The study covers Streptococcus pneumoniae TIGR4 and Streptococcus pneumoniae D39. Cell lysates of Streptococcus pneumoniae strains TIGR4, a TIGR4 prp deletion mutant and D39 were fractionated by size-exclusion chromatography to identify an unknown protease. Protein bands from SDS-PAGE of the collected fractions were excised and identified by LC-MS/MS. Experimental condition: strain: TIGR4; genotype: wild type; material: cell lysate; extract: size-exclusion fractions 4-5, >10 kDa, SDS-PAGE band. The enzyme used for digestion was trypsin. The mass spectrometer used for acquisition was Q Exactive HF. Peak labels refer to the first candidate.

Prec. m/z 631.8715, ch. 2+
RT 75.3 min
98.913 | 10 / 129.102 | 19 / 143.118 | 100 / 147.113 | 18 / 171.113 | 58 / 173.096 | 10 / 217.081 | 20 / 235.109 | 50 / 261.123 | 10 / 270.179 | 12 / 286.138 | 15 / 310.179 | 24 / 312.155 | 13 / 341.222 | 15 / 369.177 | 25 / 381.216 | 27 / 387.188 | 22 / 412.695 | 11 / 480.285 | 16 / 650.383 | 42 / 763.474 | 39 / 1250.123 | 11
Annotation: 147.113 = y1 +K | 310.179 = y2 +Y | 381.216 = y3 +A | 480.285 = y4 +V | 650.383 = y6 +GI | 763.474 = y7 +I | 171.113 = b2 +AV | 286.138 = b3 +D | 387.188 = b4 +T | 129.102 = y1-H2O | 369.177 = b4-H2O | 143.118 = a2 | 217.081 = DT internal | 235.109 = AY internal | 270.179 = GIV internal | 341.222 = GIVA internal
Interpretation: AVDTIIGIVAYK (confidence 0.99)
Chemical formula: C59H99N13O17 | Mass error: +0.2 ppm | Matched intensity: 89% | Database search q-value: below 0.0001 | Protein: Peptidase T (pepT, Q97R31) | Order taken from the database: A1-V2, G7-I8